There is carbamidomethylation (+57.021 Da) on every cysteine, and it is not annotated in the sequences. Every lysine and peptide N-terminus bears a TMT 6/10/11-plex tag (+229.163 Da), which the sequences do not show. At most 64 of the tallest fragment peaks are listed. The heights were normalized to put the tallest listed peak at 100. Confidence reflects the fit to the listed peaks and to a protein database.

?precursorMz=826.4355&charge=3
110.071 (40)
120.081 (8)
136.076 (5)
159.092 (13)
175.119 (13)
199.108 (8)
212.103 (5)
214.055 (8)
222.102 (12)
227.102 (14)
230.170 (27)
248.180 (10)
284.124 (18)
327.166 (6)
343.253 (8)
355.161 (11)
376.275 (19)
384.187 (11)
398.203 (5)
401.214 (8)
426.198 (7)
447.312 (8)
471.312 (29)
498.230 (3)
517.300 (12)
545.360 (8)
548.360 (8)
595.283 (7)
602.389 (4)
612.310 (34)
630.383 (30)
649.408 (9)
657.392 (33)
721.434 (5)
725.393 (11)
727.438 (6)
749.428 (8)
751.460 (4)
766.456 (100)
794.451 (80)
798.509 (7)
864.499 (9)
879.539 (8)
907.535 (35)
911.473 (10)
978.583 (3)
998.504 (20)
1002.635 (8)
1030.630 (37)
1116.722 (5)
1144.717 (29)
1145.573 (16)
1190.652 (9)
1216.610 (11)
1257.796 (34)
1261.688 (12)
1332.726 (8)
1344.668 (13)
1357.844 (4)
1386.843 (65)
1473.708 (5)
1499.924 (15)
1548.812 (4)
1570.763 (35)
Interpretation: LQWHLPEGAAFSWLPNPER
Reliability: 99%
Matched intensity: 64%; From protein: Unconventional myosin-XIX (MYO19, Q96H55); Location: 251-269; Species: Homo sapiens; Observed mass: 2476.285 Da; Residues the ladder does not order: P15-N16, P17-E18
Assignments:
110.071 (40) "Imm-H"
120.081 (8) "Imm-F"
136.076 (5) "?"
159.092 (13) "Imm-W"
175.119 (13) "y1"
199.108 (8) "int(PE-CO)"
212.103 (5) "int(PN)"
214.055 (8) "?"
222.102 (12) "?"
227.102 (14) "int(PE)"
230.170 (27) "tag ion"
248.180 (10) "?"
284.124 (18) "int(PEG)"
327.166 (6) "?"
343.253 (8) "b1"
355.161 (11) "int(PEGA)"
376.275 (19) "?"
384.187 (11) "y3-NH3"
398.203 (5) "?"
401.214 (8) "y3"
426.198 (7) "int(PEGAA)"
447.312 (8) "?"
471.312 (29) "b2"
498.230 (3) "y4-NH3"
517.300 (12) "?"
545.360 (8) "?"
548.360 (8) "?"
595.283 (7) "y5-NH3"
602.389 (4) "?"
612.310 (34) "y5"
630.383 (30) "?"
649.408 (9) "?"
657.392 (33) "b3"
721.434 (5) "?"
725.393 (11) "y6"
727.438 (6) "?"
749.428 (8) "?"
751.460 (4) "?"
766.456 (100) "a4"
794.451 (80) "b4"
798.509 (7) "?"
864.499 (9) "?"
879.539 (8) "a5"
907.535 (35) "b5"
911.473 (10) "y7"
978.583 (3) "?"
998.504 (20) "y8"
1002.635 (8) "?"
1030.630 (37) "?"
1116.722 (5) "?"
1144.717 (29) "?"
1145.573 (16) "y9"
1190.652 (9) "b8"
1216.610 (11) "y10"
1257.796 (34) "?"
1261.688 (12) "b9"
1332.726 (8) "b10"
1344.668 (13) "y12"
1357.844 (4) "?"
1386.843 (65) "?"
1473.708 (5) "y13"
1499.924 (15) "?"
1548.812 (4) "b12-H2O"
1570.763 (35) "y14"

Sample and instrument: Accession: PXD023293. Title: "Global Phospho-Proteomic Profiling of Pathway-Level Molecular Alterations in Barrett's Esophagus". The sample under study is from Homo sapiens. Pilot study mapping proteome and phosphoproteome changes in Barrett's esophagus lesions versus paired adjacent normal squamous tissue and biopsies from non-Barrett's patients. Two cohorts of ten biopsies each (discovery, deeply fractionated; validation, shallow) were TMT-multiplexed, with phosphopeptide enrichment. Recorded for this sample: material: esophageal biopsy; multiplexed: Barrett's esophagus, paired adjacent normal and non-Barrett's control biopsies. enzyme=trypsin. The mass spectrometer was Q Exactive HF-X. Note that fragments of known charge are reported as if singly charged.